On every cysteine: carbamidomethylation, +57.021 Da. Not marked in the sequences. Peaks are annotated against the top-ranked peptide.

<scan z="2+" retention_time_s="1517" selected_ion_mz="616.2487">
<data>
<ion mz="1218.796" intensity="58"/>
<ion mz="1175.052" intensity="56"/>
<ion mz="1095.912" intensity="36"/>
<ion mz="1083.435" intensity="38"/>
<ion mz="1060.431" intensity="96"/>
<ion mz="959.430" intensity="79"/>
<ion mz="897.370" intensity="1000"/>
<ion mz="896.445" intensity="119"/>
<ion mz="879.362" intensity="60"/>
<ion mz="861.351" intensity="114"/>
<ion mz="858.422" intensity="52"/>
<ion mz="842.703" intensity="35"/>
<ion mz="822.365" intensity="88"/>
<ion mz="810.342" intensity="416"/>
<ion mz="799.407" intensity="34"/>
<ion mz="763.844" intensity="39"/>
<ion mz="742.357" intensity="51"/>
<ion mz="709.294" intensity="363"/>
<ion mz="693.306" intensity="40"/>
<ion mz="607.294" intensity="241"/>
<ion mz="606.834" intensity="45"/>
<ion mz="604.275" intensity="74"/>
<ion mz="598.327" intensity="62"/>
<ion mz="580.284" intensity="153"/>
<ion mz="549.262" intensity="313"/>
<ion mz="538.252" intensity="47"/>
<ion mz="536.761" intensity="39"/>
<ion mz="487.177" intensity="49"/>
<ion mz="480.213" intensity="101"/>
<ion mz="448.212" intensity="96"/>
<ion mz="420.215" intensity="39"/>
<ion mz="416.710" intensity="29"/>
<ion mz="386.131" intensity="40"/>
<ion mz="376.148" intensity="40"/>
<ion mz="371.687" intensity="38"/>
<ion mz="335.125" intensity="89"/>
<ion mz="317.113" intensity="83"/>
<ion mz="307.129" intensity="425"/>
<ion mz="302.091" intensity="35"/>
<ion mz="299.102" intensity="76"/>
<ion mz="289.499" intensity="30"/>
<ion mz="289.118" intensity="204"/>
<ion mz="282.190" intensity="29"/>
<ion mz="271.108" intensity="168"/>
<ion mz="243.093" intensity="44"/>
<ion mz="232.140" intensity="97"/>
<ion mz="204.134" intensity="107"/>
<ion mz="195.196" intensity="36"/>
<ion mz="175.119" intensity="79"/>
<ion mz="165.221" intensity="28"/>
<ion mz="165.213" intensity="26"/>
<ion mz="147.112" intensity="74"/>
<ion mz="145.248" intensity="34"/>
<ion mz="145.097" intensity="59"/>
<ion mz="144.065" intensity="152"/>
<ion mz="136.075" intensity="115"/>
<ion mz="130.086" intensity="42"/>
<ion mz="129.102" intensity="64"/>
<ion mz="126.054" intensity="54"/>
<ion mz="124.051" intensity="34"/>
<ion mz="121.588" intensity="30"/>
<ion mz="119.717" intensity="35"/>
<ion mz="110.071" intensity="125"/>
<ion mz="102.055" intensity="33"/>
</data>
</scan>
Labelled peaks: 102.055 imm E, 136.075 imm Y, 144.065 a1, 175.119 y1, 232.140 y2, 307.129 a2, 317.113 b2-H2O, 335.125 b2, 448.212 y4, 549.262 y5, 709.294 y6, 810.342 y7, 879.362 y8-H2O, 897.370 y8, 1060.431 y9
Plausible peptides:
* (ac)-EYSTCTSEGR | 99%
PTMs: acetylation on the N-terminus
Chemical formula: C48H74N14O22S
Monoisotopic mass: 1230.4823 Da
Bonds covered: 8 of 9
Protein: Matrix metalloproteinase-9 (MMP9, P14780)
Protein's organism: Homo sapiens
Measured neutral mass: 1230.483 Da

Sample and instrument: The sample comes from Homo sapiens. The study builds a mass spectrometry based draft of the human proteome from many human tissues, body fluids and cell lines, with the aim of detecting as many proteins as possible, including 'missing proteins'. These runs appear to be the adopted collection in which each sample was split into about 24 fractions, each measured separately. Proteins were subjected to digestion with trypsin. The spectra were recorded with HCD fragmentation.